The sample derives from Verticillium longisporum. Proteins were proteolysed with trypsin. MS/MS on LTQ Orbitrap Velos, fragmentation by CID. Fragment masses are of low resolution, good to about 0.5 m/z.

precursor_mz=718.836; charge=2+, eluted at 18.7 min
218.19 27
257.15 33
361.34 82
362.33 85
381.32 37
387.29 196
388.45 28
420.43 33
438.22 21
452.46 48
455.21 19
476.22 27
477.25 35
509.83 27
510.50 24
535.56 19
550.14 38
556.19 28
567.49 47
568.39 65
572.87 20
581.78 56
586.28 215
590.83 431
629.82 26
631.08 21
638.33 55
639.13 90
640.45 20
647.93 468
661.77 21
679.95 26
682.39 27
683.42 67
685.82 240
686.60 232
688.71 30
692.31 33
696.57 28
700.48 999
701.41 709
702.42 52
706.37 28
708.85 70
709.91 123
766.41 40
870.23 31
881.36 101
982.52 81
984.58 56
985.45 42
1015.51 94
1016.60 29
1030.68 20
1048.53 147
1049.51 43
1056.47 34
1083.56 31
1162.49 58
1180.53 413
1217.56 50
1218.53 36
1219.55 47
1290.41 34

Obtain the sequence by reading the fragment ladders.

Precursor: m/z 718.836; charge: 2+; neutral mass: 1435.657 Da.

Reading from the C-terminal end, the y series starts at water plus a proton (19.018):
y2 218.19: +199.17 = maybe A + K/Q; order not shown
y3 381.32: +163.13 = Y
y? 638.33: +257.01 = maybe A + W, or C(+57.02) + P, or E + K/Q, or R + T; order not shown
y? 766.41: +128.08 = K/Q
y? 881.36: +114.95 = D
y? 982.52: +101.16 = T
y? 1083.56: +101.04 = T
y? 1180.53: +96.97 = P
From the last y ion to the intact peptide (MH+): 256.13 = a mass that would fit K/Q + K/Q

b ladder as read from the N-terminus, with a proton (1.007) as the base:
b? 257.15: +256.14 = a mass that would fit K/Q + K/Q
b? 455.21: +198.06 = maybe P + T, or V + V; order not shown
b? 556.19: +100.98 = T
b? 870.23: +314.04 = maybe K/Q + W; order not shown
b? 1056.47: +186.24 = maybe W, or A + D, or E + G, or S + V; order not shown
b? 1219.55: +163.08 = Y
b? 1290.41: +70.86 = A
Remainder from the last b ion to MH+ minus water: 128.24 = K/Q

b 870.23 plus y 638.33 differs from the neutral mass plus two protons by 70.89 = A

Combined: [256.14]PTTD(K/Q)A[186.24]YA(K/Q). These steps give only the mass of each gap.

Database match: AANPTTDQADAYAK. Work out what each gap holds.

The gap of 256.14 is AAN, calculated 256.117.
The gap of 186.24 is DA, calculated 186.064.
The peptide's calculated mass is 1435.658 Da.

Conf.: 99%
What each peak is: y2 = 218.19; y3 = 381.32; y6 = 638.33; y7 = 766.41; y8 = 881.36; y9 = 982.52; y10 = 1083.56; y11 = 1180.53; y11++ = 590.83; y12++ = 647.93; y13++ = 683.42; b3 = 257.15; b5 = 455.21; b6 = 556.19; b9 = 870.23; b11 = 1056.47; b12 = 1219.55; b13 = 1290.41; y11-H2O = 1162.49; b5-NH3 = 438.22; precursor-H2O++ = 709.91